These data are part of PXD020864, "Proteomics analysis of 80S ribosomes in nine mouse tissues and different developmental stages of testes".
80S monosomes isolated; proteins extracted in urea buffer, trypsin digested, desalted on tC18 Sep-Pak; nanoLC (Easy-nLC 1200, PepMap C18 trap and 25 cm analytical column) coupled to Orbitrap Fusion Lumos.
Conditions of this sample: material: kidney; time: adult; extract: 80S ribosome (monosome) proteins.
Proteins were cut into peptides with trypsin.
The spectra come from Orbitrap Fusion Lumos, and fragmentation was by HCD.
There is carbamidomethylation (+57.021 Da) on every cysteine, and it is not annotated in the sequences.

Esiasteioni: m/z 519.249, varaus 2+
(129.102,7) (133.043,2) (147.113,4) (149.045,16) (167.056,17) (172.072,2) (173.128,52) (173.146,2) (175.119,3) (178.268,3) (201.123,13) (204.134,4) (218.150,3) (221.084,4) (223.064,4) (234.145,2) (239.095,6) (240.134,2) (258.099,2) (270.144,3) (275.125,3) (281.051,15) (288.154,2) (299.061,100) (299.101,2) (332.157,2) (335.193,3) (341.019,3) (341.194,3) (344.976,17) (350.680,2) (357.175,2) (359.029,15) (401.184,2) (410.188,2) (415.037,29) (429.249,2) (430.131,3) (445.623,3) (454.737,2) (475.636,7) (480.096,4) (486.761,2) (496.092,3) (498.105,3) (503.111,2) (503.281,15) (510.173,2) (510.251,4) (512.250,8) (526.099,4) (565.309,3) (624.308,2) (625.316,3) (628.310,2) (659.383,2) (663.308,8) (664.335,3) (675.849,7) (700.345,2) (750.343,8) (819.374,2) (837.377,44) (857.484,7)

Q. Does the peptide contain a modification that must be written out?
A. Negative.

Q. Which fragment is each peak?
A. y(1) 147.11; y(2) 234.15; y(3) 335.19; y(5) 503.28; y(6) 663.31; y(6)^2+ 332.16; y(7) 750.34; y(8) 837.38; b(2) 201.12; b(3) 288.15; y(1)-18 129.10; y(8)-18 819.37; y(8)-18^2+ 410.19; b(3)-18 270.14; b(4)-18 357.18; a(2) 173.13; imm(C(cam)) 133.04

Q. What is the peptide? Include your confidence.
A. SLSSCPATSK (0.99)

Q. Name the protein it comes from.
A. Unconventional myosin-VI (Myo6, V9GX76), residues 1036 to 1045.

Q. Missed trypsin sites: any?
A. No missed cleavages.

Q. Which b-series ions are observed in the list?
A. b2 and b3.

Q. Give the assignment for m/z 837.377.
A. The ion observed at m/z 837.377 is y(8). It represents the last 8 residues (SSCPATSK), charge 1+.